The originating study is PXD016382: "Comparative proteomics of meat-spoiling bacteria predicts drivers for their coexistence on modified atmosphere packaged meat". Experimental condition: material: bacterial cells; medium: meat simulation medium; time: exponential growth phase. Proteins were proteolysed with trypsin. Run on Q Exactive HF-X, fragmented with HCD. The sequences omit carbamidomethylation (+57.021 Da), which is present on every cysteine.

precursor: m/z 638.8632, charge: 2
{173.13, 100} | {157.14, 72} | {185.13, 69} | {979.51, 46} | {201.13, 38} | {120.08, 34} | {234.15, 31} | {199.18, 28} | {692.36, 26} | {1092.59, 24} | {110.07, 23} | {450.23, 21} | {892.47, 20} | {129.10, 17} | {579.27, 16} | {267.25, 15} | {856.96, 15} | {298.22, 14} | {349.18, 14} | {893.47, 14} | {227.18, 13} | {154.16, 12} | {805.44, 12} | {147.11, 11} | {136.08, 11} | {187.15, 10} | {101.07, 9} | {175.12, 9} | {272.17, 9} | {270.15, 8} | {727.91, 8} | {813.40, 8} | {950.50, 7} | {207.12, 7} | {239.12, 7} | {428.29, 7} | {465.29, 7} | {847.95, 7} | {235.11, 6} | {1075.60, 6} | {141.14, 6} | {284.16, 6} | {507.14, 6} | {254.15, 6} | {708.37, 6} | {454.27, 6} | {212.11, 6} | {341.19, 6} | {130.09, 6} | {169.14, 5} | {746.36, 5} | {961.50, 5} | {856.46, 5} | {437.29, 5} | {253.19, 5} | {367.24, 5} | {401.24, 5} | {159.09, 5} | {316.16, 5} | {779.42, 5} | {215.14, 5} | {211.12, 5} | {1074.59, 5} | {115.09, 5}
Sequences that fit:
* ALLSSILETN[+0.9840]SK: 90%
* ALLSSLLETN[+0.9840]SK: 5%
Calculated monoisotopic mass: 1275.6922 Da
Error: +15.4 ppm
Bonds covered: 10 of 11
Observed mass: 1275.712 Da
Residues the ladder does not order: A1-L2
Fragment assignments, taking the likeliest candidate:
y1-18 129.10
y1-17 130.09
y1 147.11
a2 157.14
int(LS-28) 173.13
b2 185.13
int(LL-28) 199.18
int(LS) 201.13
int(LL) 227.18
y2 234.15
b3 298.22
y3 349.18
b4-18 367.24
y4 450.23
b5-18 454.27
y5 579.27
y6 692.36
y7 805.44
y8 892.47
y9-18 961.50
y9 979.51
y10-18 1074.59
y10 1092.59